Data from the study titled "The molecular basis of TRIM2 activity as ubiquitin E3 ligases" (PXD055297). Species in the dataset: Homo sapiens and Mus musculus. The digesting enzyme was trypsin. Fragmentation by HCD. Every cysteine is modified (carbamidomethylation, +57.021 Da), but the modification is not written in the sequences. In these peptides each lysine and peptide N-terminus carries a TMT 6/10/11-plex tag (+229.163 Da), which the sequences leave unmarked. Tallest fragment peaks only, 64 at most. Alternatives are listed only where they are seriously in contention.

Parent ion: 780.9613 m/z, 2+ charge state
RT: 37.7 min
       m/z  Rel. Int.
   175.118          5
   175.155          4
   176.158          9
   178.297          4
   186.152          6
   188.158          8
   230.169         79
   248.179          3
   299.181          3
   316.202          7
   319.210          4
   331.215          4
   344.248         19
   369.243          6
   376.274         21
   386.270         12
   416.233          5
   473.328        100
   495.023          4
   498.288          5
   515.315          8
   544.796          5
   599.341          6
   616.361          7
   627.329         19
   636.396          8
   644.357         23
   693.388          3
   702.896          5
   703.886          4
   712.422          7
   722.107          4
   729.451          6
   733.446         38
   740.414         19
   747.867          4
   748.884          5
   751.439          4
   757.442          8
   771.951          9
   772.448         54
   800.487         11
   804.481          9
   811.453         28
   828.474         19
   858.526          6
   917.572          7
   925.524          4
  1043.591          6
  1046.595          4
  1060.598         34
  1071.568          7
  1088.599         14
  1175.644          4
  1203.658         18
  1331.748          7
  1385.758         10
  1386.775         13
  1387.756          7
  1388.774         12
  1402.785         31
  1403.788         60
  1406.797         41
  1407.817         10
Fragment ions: y1 376.274, y2 473.328, y3 636.396, y4 733.446, y5 804.481, y6 917.572, y7 1046.595, y8 1175.644, b1 386.270, b2 515.315, b3 644.357, b4 757.442, b5 828.474, b6 925.524, b7 1088.599, b7^2 544.796, b2-NH3 498.288, b3-NH3 627.329, b4-NH3 740.414, b5-NH3 811.453, b7-NH3 1071.568, a3 616.361, a5 800.487, a7 1060.598, p-H2O^2 771.951, p-NH3^2 772.448, tag ion 230.169
Putative IDs:
  REELAPYPK - secure, 99%
Modifications: only the fixed ones; Molecular formula: C66[13C]8H119N15[15N]2O19; Mass error: +0.2 ppm; Share of listed intensity explained: 61%; Bonds covered: 8 of 8; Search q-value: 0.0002